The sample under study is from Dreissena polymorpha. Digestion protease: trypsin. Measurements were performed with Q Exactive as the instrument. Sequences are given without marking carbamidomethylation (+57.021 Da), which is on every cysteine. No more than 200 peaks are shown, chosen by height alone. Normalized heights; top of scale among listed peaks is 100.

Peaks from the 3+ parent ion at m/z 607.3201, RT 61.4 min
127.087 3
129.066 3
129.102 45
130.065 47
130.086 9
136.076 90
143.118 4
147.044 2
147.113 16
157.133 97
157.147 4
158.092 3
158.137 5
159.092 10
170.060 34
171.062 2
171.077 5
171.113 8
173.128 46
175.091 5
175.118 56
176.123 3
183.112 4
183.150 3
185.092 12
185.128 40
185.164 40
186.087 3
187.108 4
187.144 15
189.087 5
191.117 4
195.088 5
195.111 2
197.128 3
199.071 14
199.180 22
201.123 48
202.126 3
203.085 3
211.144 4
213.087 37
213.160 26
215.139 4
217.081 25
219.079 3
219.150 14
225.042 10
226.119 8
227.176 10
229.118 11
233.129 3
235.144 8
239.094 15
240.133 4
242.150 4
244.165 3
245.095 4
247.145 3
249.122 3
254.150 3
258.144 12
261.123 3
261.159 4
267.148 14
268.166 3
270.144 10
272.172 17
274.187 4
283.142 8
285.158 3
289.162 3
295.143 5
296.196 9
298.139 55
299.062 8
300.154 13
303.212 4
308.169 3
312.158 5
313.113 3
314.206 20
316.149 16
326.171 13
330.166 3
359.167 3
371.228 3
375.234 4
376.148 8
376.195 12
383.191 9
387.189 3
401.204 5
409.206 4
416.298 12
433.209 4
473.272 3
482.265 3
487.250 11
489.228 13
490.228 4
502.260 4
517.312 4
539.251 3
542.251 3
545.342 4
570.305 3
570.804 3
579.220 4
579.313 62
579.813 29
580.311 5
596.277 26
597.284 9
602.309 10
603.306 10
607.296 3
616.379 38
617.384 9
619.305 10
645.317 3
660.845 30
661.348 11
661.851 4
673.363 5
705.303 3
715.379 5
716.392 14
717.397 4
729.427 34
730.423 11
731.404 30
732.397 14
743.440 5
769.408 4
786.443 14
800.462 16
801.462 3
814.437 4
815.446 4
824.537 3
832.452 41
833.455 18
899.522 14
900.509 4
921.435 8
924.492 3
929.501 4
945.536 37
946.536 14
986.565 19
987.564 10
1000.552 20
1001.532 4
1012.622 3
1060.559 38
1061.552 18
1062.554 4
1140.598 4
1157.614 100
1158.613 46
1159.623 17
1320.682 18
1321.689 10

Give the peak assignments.
175.118,y1
303.212,y2
416.298,y3
545.342,y4
616.379,y5
731.404,y6
832.452,y7
945.536,y8
473.272,y8^2
1060.559,y9
1157.614,y10
579.313,y10^2
1320.682,y11
660.845,y11^2
185.128,b2
300.154,b3
401.204,b4
158.092,y1-NH3
814.437,y7-H2O
1140.598,y10-NH3
570.305,y10-H2O^2
570.804,y10-NH3^2
383.191,b4-H2O
482.265,b5-H2O
645.317,b6-H2O
157.133,a2
173.128,internal TV-CO
183.112,internal TV-H2O
185.092,internal PD-CO
187.144,internal LT-CO
189.087,internal DT-CO
197.128,internal LT-H2O
199.071,internal DT-H2O
201.123,internal TV
213.087,internal PD
215.139,internal LT
217.081,internal DT
229.118,internal LD
233.129,internal YP-CO
261.123,internal YP
298.139,internal DTV-H2O
316.149,internal DTV
326.171,internal PDL
330.166,internal LDT
371.228,internal ELK
376.148,internal YPD
136.076,imm. Y
158.137,a2 isotope
176.123,y1 isotope
202.126,internal TV isotope
579.813,y10^2 isotope
580.311,y10^2 2nd isotope
617.384,y5 isotope
661.348,y11^2 isotope
661.851,y11^2 2nd isotope
815.446,y7-H2O isotope
833.455,y7 isotope
946.536,y8 isotope
1158.613,y10 isotope
1159.623,y10 2nd isotope
1321.689,y11 isotope

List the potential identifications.
ALDTVYPDLTDAELKR
Confidence: 99%

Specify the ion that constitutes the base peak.
m/z: 1157.614 | Ion: y10 | Description: the last 10 residues (PDLTDAELKR), charge 1+

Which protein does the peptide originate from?
CCHC-type domain-containing protein (DPMN_097485, A0A9D4R4S6), residues 684 to 699.